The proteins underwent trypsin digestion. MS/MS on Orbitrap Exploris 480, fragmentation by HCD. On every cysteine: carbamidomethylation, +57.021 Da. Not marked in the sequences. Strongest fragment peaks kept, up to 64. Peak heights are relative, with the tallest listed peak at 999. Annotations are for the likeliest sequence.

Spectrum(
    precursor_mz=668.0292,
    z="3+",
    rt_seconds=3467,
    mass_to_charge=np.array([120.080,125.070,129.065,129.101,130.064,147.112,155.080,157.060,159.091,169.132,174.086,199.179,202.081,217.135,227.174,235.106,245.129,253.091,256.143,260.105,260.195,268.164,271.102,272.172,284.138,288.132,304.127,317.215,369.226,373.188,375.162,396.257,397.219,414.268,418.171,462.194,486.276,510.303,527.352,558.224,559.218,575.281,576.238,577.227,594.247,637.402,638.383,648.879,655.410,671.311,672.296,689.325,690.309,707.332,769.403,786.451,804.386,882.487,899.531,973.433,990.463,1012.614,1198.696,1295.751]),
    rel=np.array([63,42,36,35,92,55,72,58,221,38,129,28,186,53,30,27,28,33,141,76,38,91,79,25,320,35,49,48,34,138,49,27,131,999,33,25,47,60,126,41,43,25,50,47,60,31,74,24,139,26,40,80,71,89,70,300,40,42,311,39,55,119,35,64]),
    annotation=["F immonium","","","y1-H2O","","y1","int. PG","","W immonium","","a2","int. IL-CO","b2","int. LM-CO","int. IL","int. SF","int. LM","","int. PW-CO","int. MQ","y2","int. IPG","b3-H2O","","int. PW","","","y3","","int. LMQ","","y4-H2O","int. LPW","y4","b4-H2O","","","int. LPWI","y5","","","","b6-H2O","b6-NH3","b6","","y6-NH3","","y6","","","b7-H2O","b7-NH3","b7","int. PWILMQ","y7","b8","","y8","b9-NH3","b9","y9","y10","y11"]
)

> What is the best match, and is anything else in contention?
* NSSFSALPWILMQIPGLK 0.99

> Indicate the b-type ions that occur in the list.
b2, b6, b7, b8 and b9.